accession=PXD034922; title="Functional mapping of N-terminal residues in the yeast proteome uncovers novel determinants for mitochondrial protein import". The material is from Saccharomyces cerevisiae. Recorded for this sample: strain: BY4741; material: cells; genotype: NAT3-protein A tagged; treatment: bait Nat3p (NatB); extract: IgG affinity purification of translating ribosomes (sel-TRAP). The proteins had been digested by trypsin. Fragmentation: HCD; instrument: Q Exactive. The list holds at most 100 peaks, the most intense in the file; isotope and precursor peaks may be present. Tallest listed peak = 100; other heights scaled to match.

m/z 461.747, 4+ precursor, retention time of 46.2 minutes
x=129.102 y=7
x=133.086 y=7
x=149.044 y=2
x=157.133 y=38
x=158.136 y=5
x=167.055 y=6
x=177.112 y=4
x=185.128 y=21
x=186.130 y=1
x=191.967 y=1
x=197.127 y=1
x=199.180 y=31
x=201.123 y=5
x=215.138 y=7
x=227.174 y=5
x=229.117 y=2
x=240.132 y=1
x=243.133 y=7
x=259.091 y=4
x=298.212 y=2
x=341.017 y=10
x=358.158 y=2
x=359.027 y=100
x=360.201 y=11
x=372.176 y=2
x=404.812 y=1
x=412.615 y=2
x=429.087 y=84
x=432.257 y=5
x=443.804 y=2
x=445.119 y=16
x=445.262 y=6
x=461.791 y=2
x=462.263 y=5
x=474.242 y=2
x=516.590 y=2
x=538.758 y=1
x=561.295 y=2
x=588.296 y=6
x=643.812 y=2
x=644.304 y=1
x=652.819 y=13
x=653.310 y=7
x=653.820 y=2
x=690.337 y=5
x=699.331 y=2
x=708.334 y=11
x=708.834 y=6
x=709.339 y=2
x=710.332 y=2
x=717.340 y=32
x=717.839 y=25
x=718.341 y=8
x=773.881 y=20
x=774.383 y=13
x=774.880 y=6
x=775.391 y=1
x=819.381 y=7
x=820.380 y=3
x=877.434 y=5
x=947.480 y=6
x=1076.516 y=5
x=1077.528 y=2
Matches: {"LALIEEVEKEEEERK": "99%"}
Formula: C79H134N20O30; Theoretical neutral mass: 1842.9575 Da; Matched intensity: 44%; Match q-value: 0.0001; Taxon: Saccharomyces cerevisiae; Observed mass: 1842.959 Da
Fragment ions: a2 = 157.13; y11^2 = 717.34; y11^2 iso1 = 717.84; b2 = 185.13; y12^2 = 773.88; y12^2 iso1 = 774.38; y10^2 = 652.82; y11-H2O^2 = 708.33; y11^2 iso2 = 718.34; y6 = 819.38; y1-H2O = 129.10; y11-H2O^2 iso1 = 708.83; y9^2 = 588.30; y7 = 947.48; y12^2 iso2 = 774.88; y3 = 432.26; y5 = 690.34; y8 = 1076.52; a2 iso1 = 158.14; y6 iso1 = 820.38; y4 = 561.30; internal-IEE = 372.18; y10-H2O^2 = 643.81; b3 = 298.21; y7^2 = 474.24; y8 iso1 = 1077.53; y11-H2O^2 iso2 = 709.34; internal-EEV = 358.16; b2 iso1 = 186.13; y10-NH3^2 = 644.30; y8^2 = 538.76